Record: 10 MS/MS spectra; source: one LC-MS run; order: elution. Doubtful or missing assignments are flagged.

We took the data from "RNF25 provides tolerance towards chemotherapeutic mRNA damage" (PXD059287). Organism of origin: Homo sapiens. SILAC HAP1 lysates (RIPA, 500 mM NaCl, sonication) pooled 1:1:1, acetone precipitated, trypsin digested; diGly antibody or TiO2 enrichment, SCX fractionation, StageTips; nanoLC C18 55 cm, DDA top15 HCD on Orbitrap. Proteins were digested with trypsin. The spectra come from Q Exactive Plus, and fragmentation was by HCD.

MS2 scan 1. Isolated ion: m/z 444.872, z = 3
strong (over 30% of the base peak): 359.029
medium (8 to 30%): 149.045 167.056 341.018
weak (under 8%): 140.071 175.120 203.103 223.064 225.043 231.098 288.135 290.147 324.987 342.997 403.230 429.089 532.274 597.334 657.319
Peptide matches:
- DGK[GG]EGAEEIDR (fairly high, 85%)
Precursor neutral mass: 1331.594 Da
Interpreted peaks: {"175.120": "y1", "290.147": "y2", "403.230": "y3", "532.274": "y4"}

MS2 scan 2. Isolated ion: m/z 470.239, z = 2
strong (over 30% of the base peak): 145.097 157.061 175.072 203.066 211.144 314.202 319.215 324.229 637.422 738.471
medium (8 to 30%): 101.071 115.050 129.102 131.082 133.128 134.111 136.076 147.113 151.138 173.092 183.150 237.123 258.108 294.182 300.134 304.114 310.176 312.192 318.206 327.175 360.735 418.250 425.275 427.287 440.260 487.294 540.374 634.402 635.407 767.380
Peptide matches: unknown
Precursor neutral mass: 938.463 Da

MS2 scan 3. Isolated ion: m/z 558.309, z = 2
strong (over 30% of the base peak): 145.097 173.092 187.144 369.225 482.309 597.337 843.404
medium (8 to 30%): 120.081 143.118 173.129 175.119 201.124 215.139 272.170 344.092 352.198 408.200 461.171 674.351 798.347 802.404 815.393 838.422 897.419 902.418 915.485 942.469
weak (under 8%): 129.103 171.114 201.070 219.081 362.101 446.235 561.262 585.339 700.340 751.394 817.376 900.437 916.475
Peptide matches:
- TVIQLDSSPR (fairly high, 95%)
Precursor neutral mass: 1114.603 Da
Interpreted peaks: {"173.129": "a2", "175.119": "y1", "201.124": "b2", "272.170": "y2", "446.235": "y4", "561.262": "y5", "674.351": "y6", "802.404": "y7", "915.485": "y8"}

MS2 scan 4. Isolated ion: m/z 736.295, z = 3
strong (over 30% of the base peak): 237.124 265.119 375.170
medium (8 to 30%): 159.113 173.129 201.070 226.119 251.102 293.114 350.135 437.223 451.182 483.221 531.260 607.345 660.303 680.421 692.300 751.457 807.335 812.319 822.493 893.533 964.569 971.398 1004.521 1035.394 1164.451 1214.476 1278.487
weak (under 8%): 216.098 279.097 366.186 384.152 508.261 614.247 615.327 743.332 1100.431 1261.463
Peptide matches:
- TYADYESVNEC[+125.0477]M[+15.9949]EGVC[+125.0477]K (fairly high, 90%)
Precursor neutral mass: 2205.863 Da
Interpreted peaks: {"237.124": "a2", "251.102": "internal DY-CO", "265.119": "b2", "279.097": "internal DY", "293.114": "internal YE", "350.135": "internal YAD", "375.170": "y2", "451.182": "b4", "531.260": "y4", "614.247": "b5", "660.303": "y5", "807.335": "y6", "971.398": "y7-CH4SO", "1035.394": "y7", "1214.476": "y9-CH4SO", "1261.463": "y9-NH3", "1278.487": "y9"}

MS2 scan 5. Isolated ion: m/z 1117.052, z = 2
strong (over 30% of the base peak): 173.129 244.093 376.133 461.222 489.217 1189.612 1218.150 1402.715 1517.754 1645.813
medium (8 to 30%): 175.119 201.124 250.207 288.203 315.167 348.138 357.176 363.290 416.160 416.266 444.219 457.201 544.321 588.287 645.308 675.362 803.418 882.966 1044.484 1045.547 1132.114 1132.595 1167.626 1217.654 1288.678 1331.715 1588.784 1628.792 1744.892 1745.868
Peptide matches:
- C[+125.0477]FIVGADNVGSK[+114.0429]QMQQIR (fairly high, 90%)
Precursor neutral mass: 2232.089 Da
Interpreted peaks: {"175.119": "y1", "244.093": "internal GAD", "288.203": "y2", "348.138": "a2", "376.133": "b2", "416.266": "y3", "461.222": "a3", "489.217": "b3", "544.321": "y4", "588.287": "b4", "645.308": "b5", "675.362": "y5", "803.418": "y6", "1044.484": "b9", "1045.547": "y7", "1132.595": "y8", "1189.612": "y9", "1288.678": "y10", "1402.715": "y11", "1517.754": "y12", "1588.784": "y13", "1628.792": "y14-NH3", "1645.813": "y14", "1744.892": "y15"}

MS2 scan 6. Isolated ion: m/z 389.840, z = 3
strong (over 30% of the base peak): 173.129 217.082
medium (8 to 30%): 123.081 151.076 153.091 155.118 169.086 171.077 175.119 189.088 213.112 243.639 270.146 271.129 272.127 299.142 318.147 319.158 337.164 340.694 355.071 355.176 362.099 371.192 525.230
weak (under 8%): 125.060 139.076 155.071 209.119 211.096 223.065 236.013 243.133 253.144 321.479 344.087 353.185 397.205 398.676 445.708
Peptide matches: no reliable match
Precursor neutral mass: 1166.498 Da

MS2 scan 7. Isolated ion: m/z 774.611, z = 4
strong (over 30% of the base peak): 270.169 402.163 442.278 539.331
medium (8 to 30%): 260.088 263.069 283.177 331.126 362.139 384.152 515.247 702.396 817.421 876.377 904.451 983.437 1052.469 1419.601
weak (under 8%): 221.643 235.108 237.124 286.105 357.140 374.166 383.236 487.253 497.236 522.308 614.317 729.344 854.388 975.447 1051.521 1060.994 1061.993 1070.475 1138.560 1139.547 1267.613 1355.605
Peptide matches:
- SGDAAIVDM[+15.9949]VPGKPM[+15.9949]C[+125.0477]VESFSDYPPLGR (fairly high, 90%)
Precursor neutral mass: 3094.415 Da
Interpreted peaks: {"221.643": "y4^2", "235.108": "internal SF", "260.088": "b3", "263.069": "internal DM[+15.9949]", "270.169": "y5^2", "283.177": "internal PGK", "331.126": "b4", "362.139": "internal VDM[+15.9949]", "374.166": "a5", "384.152": "b5-H2O", "402.163": "b5", "442.278": "y4", "487.253": "a6", "497.236": "b6-H2O", "515.247": "b6", "522.308": "y5-NH3", "539.331": "y5", "614.317": "b7", "702.396": "y6", "729.344": "b8", "817.421": "y7", "876.377": "b9", "904.451": "y8", "975.447": "b10", "1051.521": "y9", "1060.994": "y18^2", "1138.560": "y10"}

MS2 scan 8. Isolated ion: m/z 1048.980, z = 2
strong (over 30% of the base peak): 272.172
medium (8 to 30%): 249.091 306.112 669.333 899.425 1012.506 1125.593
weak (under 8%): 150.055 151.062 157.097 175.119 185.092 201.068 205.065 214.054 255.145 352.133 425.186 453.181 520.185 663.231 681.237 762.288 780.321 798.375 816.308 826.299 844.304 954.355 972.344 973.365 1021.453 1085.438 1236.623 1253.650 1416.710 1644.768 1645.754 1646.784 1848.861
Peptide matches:
- TM[+15.9949]GFC[+125.0477]YQILTEPNADPR (fairly high, 90%)
Precursor neutral mass: 2095.945 Da
Interpreted peaks: {"175.119": "y1", "185.092": "b2-CH4SO", "205.065": "internal M[+15.9949]G", "249.091": "b2", "255.145": "y2-NH3", "272.172": "y2", "306.112": "b3", "352.133": "internal M[+15.9949]GF", "425.186": "a4", "453.181": "b4", "520.185": "internal C[+125.0477]YQ", "663.231": "b5-H2O", "669.333": "y6", "681.237": "b5", "798.375": "y7", "816.308": "a6", "844.304": "b6", "899.425": "y8", "954.355": "b7-H2O", "1012.506": "y9", "1085.438": "b8", "1125.593": "y10", "1236.623": "y11-NH3", "1253.650": "y11", "1416.710": "y12", "1644.768": "y13", "1848.861": "y15"}

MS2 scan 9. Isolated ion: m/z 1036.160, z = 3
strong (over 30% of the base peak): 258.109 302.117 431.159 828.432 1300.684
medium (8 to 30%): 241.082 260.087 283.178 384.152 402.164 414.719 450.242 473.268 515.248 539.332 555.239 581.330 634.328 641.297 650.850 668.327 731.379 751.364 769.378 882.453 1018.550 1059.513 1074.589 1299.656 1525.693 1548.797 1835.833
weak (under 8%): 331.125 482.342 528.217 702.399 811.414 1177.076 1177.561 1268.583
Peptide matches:
- SGDAAIVEM[+15.9949]VPGKPMC[+125.0477]VESFSQYPPLGR (fairly high, 90%)
Precursor neutral mass: 3105.458 Da
Interpreted peaks: {"260.087": "b3", "331.125": "b4", "384.152": "b5-H2O", "402.164": "b5", "450.242": "y8-H2O^2", "515.248": "b6", "539.332": "y5", "702.399": "y6", "1059.513": "y18^2"}

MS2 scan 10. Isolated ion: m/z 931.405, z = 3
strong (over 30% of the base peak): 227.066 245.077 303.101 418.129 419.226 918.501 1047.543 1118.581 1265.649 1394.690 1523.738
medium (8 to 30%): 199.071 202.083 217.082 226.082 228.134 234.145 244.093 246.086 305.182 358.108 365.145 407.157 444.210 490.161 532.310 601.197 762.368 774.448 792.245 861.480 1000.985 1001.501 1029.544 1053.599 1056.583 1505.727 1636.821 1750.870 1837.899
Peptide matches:
- [Acetyl]-MEDMNEYSNIEEFAEGSK[GG]INASK (high, 99%)
Precursor neutral mass: 2791.193 Da
Interpreted peaks: {"202.083": "internal SN", "217.082": "internal ED-CO", "226.082": "internal NE-H2O", "227.066": "internal ED-H2O", "228.134": "internal NI", "234.145": "y2", "244.093": "internal NE", "245.077": "internal ED", "303.101": "b2", "305.182": "y3", "365.145": "internal YSN", "407.157": "internal NEY", "418.129": "b3", "419.226": "y4", "444.210": "internal SNIE", "490.161": "internal EDMN", "532.310": "y5", "762.368": "y13^2", "774.448": "y6", "861.480": "y7", "918.501": "y8", "1000.985": "y17^2", "1047.543": "y9", "1118.581": "y10", "1265.649": "y11", "1394.690": "y12", "1505.727": "y13-H2O", "1523.738": "y13", "1636.821": "y14", "1750.870": "y15", "1837.899": "y16"}